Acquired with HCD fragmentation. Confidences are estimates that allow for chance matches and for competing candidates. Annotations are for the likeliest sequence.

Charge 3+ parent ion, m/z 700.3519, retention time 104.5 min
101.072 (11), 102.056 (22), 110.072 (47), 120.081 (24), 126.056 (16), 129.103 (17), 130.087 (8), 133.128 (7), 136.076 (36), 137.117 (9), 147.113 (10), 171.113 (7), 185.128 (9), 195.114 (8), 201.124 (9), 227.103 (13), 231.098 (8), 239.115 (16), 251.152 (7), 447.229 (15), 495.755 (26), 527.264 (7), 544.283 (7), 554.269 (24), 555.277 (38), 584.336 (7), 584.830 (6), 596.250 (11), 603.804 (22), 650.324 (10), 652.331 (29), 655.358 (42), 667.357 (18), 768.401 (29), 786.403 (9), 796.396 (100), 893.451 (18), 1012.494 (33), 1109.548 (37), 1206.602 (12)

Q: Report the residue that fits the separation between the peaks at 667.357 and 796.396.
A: gap=129.039; residue=glutamate (E); residue mass=129.043

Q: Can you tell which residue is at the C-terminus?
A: It is lysine (K).

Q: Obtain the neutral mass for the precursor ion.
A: The expression (m/z − 1.00728) × 3 evaluates to 2098.034 Da.

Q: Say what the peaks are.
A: [(101.072, "immonium Q"), (102.056, "immonium E"), (129.103, "y1-H2O"), (130.087, "y1-NH3"), (147.113, "y1"), (195.114, "int. PP"), (227.103, "int. EP"), (447.229, "b8++"), (495.755, "b9++"), (544.283, "b10++"), (554.269, "b5"), (555.277, "y9++"), (603.804, "y10++"), (650.324, "b6-NH3"), (652.331, "y11++"), (655.358, "y5"), (667.357, "b6"), (768.401, "a7"), (786.403, "y6"), (796.396, "b7"), (893.451, "b8"), (1012.494, "y8"), (1109.548, "y9"), (1206.602, "y10")]

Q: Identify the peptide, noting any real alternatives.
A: GRPNEIEPPPPEMPPWQK
P(correct): 99%